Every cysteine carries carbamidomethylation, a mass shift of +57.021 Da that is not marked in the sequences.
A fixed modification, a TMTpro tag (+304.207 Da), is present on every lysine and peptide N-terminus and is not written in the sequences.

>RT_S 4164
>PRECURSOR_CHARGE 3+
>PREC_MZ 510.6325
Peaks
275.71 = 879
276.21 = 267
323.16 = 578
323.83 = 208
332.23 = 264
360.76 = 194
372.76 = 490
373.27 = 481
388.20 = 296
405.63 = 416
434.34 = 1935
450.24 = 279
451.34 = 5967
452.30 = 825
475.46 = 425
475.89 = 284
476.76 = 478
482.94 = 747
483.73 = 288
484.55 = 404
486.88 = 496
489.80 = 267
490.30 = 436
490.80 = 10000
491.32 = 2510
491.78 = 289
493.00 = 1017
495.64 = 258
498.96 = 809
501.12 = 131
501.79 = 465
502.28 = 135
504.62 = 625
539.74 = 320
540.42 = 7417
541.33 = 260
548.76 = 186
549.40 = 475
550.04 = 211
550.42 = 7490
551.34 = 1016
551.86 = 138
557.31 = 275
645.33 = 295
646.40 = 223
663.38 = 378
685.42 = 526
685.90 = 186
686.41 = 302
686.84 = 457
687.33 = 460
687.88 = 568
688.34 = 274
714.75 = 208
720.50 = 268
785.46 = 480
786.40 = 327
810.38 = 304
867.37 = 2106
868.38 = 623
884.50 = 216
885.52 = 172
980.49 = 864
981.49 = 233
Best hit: DENFGIVK (prob. 0.99)
Modified residues: only the fixed ones; Matched intensity: 68%; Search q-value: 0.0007; From protein: NAD-dependent glyceraldehyde-3-phosphate dehydrogenase (KY5_1871c, A0A291Q5A1); Protein's organism: Streptomyces formicae; Neutral mass: 1528.876 Da; Order taken from the database: D1-E2, N3-F4
Fragment assignments:
  490.80 b6²⁺
  550.42 y2
  540.42 b7²⁺
  451.34 y1
  491.32 y6²⁺
  867.37 b5
  551.34 y2 isotope
  275.71 y2²⁺
  980.49 b6
  452.30 y1 isotope
  868.38 b5 isotope
  549.40 b2
  810.38 b4
  645.33 b3-H2O
  720.50 y4
  981.49 b6 isotope

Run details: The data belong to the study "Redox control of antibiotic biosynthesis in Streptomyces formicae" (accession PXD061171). The sample derives from Streptomyces formicae. Recorded for this sample: material: whole-cell biomass; medium: SFM agar; time: 5 days growth. Digestion enzyme: trypsin. For these measurements the instrument was Orbitrap Eclipse and fragmentation was done by CID. MS2 resolution: low (0.5 m/z tolerance).